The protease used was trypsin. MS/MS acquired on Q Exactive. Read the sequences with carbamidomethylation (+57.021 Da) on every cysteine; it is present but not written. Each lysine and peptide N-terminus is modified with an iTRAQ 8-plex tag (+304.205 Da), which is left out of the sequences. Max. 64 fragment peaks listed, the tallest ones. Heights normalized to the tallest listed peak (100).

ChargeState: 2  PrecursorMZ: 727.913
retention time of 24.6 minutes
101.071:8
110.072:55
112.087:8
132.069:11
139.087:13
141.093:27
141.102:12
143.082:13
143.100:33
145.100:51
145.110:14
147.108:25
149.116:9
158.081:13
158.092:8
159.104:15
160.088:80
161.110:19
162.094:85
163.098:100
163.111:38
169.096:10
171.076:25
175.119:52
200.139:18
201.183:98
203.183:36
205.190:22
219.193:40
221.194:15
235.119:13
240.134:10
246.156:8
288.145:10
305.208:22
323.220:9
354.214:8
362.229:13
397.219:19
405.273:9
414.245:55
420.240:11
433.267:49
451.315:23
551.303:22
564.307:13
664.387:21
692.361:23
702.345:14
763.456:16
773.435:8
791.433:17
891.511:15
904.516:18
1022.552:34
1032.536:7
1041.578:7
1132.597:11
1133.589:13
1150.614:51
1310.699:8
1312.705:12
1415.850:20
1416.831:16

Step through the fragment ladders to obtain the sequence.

Precursor record: m/z 727.913 | charge 2+ | neutral mass 1453.811 Da.

y ions in order from the C-terminus, measured from water plus a proton (19.018):
y1 175.119: +156.101 = R
y2 246.156: +71.037 = A
y4 414.245: +168.089 = tentatively A + P, order unknown
y5 551.303: +137.058 = H
y6 664.387: +113.084 = L/I
y7 763.456: +99.069 = V
y8 891.511: +128.055 = Q
y9 1022.552: +131.041 = M
MH+ - last y ion: 432.27 = Q with the terminal +304.21

Beginning at a proton (1.007), read the b ions from the N-terminus:
b1 433.267: +432.260 = Q with the terminal +304.21
b2 564.307: +131.040 = M
b3 692.361: +128.054 = Q
b4 791.433: +99.072 = V
b5 904.516: +113.083 = L/I
b6 1041.578: +137.062 = H

These singly charged ions give only part of the sequence: QMQVLH[gap 168.089]AR. L stands for leucine or isoleucine, which have the same mass.

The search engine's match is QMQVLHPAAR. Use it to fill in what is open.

168.089 Da is PA, whose residues add up to 168.090.
Peptide mass: 1453.813 Da (calculated).

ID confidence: 0.99
Labelled peaks:
y1: 175.119
y2: 246.156
y4: 414.245
y5: 551.303
y6: 664.387
y7: 763.456
y8: 891.511
y9: 1022.552
b1: 433.267
b2: 564.307
b3: 692.361
b4: 791.433
b5: 904.516
b6: 1041.578
y1-NH3: 158.092
y4-NH3: 397.219
b4-H2O: 773.435
a1: 405.273
int. PAA: 240.134
immonium Q: 101.071
immonium H: 110.072
immonium R-NH3: 112.087